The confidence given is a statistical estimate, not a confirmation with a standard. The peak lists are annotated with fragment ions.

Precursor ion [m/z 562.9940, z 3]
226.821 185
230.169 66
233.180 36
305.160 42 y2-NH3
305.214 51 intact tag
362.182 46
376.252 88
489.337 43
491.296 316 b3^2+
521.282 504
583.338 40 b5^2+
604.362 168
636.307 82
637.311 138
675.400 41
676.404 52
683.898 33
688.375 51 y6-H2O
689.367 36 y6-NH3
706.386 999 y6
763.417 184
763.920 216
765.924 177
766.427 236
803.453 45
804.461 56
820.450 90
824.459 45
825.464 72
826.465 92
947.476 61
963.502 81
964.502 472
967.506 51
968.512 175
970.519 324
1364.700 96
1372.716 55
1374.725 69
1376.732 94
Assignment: (tmtpro)-EK(tmtpro)DPSLSFR
Estimated probability: 85%
Alternative assignments: something unlisted (15%)
Share of listed intensity explained: 27%
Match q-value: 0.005
Measured neutral mass: 1685.960 Da
Stretches of unproven order: E1-D3, P4-S5, L6-R9

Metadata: Digestion enzyme: trypsin. The instrument used was Orbitrap Fusion Lumos.